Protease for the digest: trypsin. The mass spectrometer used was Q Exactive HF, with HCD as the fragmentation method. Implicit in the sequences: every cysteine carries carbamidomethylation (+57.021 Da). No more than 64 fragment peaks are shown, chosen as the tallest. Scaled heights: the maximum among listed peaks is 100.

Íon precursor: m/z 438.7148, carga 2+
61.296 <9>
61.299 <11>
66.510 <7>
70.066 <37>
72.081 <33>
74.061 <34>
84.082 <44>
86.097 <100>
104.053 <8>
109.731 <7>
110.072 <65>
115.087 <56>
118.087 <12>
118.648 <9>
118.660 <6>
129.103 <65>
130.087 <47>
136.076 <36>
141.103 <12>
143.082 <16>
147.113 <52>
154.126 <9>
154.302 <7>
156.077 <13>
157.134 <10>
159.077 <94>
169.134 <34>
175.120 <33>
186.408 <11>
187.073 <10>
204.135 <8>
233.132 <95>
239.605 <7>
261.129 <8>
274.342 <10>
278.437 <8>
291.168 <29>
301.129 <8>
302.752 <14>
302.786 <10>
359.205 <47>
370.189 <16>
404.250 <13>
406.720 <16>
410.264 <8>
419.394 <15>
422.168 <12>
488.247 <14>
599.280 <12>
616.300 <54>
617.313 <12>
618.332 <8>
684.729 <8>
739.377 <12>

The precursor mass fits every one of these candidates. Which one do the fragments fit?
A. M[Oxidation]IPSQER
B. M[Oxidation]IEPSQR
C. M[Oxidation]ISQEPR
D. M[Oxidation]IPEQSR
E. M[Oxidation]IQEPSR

E fits best. Counting the matched b and y ions gives 3 for A, 3 for B, 3 for C, 3 for D and 5 for E.

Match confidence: 95%
Ions assigned: Imm-L/I 86.097, a2 233.132, y5 616.300, y3 359.205, Imm-P 70.066, y1 175.120, precursor-64(2+) 406.720, y4 488.247, y5-17 599.280, b2 261.129, Imm-M 104.053